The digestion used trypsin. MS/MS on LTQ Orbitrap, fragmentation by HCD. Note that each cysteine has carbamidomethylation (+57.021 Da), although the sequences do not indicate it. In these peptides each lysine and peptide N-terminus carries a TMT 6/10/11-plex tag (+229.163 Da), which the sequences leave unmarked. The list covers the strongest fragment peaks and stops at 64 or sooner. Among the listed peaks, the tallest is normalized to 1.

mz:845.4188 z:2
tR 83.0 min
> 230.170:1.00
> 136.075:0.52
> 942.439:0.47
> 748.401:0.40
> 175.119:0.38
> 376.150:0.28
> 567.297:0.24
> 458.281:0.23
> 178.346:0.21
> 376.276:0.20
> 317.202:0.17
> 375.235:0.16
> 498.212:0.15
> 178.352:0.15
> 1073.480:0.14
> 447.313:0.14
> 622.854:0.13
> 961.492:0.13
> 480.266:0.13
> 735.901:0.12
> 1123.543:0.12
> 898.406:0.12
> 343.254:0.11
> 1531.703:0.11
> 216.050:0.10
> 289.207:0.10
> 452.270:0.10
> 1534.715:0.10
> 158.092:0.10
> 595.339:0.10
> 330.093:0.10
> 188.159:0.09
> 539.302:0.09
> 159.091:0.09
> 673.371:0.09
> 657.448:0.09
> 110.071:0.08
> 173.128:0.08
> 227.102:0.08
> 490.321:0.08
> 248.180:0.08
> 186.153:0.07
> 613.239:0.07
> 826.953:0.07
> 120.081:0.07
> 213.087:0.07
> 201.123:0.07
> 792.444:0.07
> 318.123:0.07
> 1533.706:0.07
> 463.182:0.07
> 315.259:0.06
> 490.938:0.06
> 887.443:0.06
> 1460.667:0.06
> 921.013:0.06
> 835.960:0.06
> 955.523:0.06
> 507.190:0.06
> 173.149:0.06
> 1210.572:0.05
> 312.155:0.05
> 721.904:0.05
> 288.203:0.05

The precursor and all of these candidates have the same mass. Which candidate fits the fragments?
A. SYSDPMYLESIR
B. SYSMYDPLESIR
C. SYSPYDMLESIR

The answer is C.

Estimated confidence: 99%
Interpreted peaks: 175.119 [y1]; 288.203 [y2]; 375.235 [y3]; 748.401 [y6]; 1123.543 [y9]; 1210.572 [y10]; 317.202 [b1]; 480.266 [b2]; 567.297 [b3]; 942.439 [b6]; 1073.480 [b7]; 158.092 [y1-NH3]; 289.207 [a1]; 452.270 [a2]; 539.302 [a3]; 376.150 [internal-PYD]; 463.182 [internal-SPYD]; 507.190 [internal-PYDM]; 136.075 [imm(Y)]; 230.170 [whole tag]
Probable second peptide in the scan: LDHYEKPELSLGSYEYVATLDYCR/4 at m/z 845.67, with 458.281 [b2]; 498.212 [y3]; 595.339 [b3]; 613.239 [y4]; 887.443 [b5]; 898.406 [y7]